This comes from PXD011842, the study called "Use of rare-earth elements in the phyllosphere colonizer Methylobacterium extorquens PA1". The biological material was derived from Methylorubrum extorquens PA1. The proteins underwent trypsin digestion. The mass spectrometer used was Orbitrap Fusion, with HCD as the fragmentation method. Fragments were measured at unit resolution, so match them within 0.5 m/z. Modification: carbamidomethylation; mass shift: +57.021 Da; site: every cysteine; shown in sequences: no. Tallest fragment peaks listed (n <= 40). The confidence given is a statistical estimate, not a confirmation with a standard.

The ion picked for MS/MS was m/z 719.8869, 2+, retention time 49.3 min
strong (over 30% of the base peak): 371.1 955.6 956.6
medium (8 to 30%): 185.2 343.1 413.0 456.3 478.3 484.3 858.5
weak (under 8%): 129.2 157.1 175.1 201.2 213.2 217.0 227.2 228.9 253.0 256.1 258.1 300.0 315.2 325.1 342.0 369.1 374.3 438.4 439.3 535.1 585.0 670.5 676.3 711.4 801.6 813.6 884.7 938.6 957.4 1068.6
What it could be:
1. LAADIPGGAEAVAQR 0.99
Mods: none | Elemental formula: C61H103N19O21 | Theoretical neutral mass: 1437.7576 Da | Error: +1.1 ppm | Matched intensity: 73% | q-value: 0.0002 | Taxon: Methylorubrum extorquens | Observed mass: 1437.759 Da
Interpreted peaks: 175.1 (y1); 374.3 (y3); 801.6 (y8); 858.5 (y9); 955.6 (y10); 478.3 (y10++); 1068.6 (y11); 185.2 (b2); 256.1 (b3); 371.1 (b4); 484.3 (b5); 343.1 (a4); 456.3 (a5 or y4-NH3); 956.6 (y10 isotope)